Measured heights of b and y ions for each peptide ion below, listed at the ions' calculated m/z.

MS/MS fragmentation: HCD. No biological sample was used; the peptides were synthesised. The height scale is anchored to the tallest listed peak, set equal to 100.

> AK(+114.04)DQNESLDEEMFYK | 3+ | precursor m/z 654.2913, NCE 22
147.113:10% = y1+; 310.176:12% = y2+; 314.182:9% = b2+; 336.159:7% = b5++; 400.680:19% = b6++;
429.209:4% = b3+; 444.196:18% = b7++; 457.245:13% = y3+; 481.202:5% = y7++; 500.738:4% = b8++;
537.744:9% = y8++; 557.268:6% = b4+; 558.252:8% = b9++; 581.260:6% = y9++; 588.285:15% = y4+;
622.773:2% = b10++; 671.311:16% = b5+; 687.294:6% = b11++; 717.328:20% = y5+; 752.815:3% = b12++;
800.353:15% = b6+; 846.370:32% = y6+; 887.385:24% = b7+; 961.397:100% = y7+; 1000.469:5% = b8+;
1074.481:33% = y8+; 1161.513:34% = y9+

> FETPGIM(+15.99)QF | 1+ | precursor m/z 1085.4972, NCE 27
277.118:3% = b2+; 294.145:2% = y2+; 378.166:2% = b3+; 441.180:18% = y3+; 532.240:1% = b5+;
554.264:2% = y4+; 645.324:6% = b6+; 708.339:100% = y6+; 792.360:7% = b7+; 809.386:24% = y7+;
920.418:4% = b8+

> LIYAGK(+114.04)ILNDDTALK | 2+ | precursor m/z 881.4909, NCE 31
147.113:18% = y1+; 227.175:65% = b2+; 260.197:14% = y2+; 331.234:11% = y3+; 390.239:33% = b3+;
432.282:14% = y4+; 461.276:8% = b4+; 547.309:16% = y5+; 622.846:10% = y10++; 651.357:25% = y11++;
662.336:14% = y6+; 686.875:26% = y12++; 760.435:22% = b6+; 768.407:62% = y13++; 776.378:50% = y7+;
824.949:13% = y14++; 873.519:24% = b7+; 889.463:100% = y8+; 1002.547:88% = y9+; 1244.684:20% = y10+;
1301.706:70% = y11+; 1372.743:37% = y12+; 1535.806:29% = y13+